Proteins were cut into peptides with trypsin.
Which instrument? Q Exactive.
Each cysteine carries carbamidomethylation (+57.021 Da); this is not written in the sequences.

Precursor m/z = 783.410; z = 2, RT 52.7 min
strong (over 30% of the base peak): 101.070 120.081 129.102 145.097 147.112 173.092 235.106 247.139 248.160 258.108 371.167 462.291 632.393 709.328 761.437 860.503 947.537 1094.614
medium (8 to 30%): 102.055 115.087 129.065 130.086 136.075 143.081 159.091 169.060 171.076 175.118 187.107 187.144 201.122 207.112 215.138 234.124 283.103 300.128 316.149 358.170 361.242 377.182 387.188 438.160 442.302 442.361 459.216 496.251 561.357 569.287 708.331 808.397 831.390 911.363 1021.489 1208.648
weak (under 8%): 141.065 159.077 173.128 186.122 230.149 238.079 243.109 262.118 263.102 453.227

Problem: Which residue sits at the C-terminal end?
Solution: Lysine (K).

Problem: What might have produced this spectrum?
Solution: TAGQNFSVEAVTLTK
Confidence in the match: secure, 99%

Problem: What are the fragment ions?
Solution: 147.11 y1 | 248.16 y2 | 361.24 y3 | 462.29 y4 | 561.36 y5 | 632.39 y6 | 761.44 y7 | 860.50 y8 | 947.54 y9 | 1094.61 y10 | 1208.65 y11 | 173.09 b2 | 358.17 b4 | 129.10 y1-H2O | 130.09 y1-NH3 | 230.15 y2-H2O | 145.10 a2 | 129.07 AG internal | 173.13 VT-CO internal | 187.11 SV internal | 187.14 TL-CO internal | 201.12 VT internal | 207.11 FS-CO internal | 215.14 TL internal | 234.12 NF-CO internal | 235.11 FS internal | 243.11 QN internal | 262.12 NF internal | 300.13 GQN internal | 316.15 SVE internal | 371.17 AGQN internal | 387.19 SVEA internal | 101.07 Imm-Q | 102.06 Imm-E | 120.08 Imm-F